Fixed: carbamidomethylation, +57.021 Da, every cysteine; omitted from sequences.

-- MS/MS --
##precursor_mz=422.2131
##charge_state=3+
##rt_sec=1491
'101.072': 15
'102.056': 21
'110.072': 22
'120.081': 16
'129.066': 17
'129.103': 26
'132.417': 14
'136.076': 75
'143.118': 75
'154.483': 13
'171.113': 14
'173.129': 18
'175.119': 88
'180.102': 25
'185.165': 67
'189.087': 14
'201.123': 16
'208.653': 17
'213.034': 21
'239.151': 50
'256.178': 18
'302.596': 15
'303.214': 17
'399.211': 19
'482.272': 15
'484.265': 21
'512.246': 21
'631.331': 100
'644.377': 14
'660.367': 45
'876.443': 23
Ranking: {"AGLM[+15.9949]SEEDLKR": 0.99}
PTMs: oxidation on M4; Calculated monoisotopic mass: 1263.6129 Da; Error: +3.6 ppm; Matched intensity: 28%; Backbone bonds with an ion: 7 of 10; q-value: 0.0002; Protein: Dihydroxy-acid dehydratase (ilvD, A0ACD4B1S8); Measured neutral mass: 1263.617 Da
Fragment assignments: y1 = 175.119 | y2 = 303.214 | y3^2 = 208.653 | y5 = 660.367 | y7 = 876.443 | y8^2 = 512.246 | b2 = 129.066 | a2 = 101.072 | Imm-E = 102.056

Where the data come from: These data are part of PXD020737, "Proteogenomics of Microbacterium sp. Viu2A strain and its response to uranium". The sample was sourced from Microbacterium sp. Conditions of this sample: strain: Viu2A. Cleavage enzyme: trypsin. What were the spectra measured on? Q Exactive HF.